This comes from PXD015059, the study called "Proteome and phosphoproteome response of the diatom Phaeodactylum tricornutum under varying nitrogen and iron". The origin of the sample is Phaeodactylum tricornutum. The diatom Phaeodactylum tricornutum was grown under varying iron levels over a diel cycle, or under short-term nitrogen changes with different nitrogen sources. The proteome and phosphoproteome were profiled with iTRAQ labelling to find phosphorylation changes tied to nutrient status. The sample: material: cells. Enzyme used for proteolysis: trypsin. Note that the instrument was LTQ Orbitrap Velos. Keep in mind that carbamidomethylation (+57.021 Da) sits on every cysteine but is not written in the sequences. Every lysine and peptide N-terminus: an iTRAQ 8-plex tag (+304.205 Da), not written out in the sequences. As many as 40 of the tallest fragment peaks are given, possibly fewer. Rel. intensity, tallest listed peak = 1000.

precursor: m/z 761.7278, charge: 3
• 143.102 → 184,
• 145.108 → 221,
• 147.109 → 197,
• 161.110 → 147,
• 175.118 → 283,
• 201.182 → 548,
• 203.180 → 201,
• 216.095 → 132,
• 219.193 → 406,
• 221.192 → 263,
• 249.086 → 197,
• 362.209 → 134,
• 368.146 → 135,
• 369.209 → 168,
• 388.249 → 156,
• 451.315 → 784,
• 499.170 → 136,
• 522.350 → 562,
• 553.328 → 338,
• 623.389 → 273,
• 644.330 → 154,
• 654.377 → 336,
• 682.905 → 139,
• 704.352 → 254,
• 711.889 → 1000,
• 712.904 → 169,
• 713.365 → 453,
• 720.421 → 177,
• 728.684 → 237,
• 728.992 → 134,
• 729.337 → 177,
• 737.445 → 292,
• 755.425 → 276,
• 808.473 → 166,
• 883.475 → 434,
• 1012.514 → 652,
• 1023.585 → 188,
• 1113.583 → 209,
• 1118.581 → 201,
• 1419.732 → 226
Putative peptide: TFTTQETM(ox)TNANTAK (prob. 99%)
Monoisotopic mass: 2282.1674 Da; Cleavages seen: 11 of 14; Measured neutral mass: 2282.162 Da
Fragment assignments:
451.315: y1
1012.514: b6
522.350: y2
883.475: b5
553.328: b2
654.377: b3
737.445: y4
755.425: b4
1113.583: b7
1023.585: y7
720.421: y4-NH3
808.473: y5